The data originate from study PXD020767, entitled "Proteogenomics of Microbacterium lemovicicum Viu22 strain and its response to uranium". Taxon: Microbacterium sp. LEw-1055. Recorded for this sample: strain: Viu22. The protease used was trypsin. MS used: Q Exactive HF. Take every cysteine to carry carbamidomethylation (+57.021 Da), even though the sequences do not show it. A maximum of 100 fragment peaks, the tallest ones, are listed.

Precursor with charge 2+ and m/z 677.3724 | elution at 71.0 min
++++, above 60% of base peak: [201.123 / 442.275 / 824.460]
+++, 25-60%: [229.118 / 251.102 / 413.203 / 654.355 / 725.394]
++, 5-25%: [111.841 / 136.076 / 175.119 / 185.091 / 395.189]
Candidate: DITTVVAPDAPVR (99%)
Modified residues: none | Elemental formula: C59H100N16O20 | Calculated mass: 1352.7300 Da | Matched intensity: 78% | Cleavages seen: 6 of 12 | Observed mass: 1352.730 Da
Explained peaks:
175.119 y1
442.275 y4
654.355 y6
725.394 y7
824.460 y8
229.118 b2
413.203 b4-H2O
201.123 a2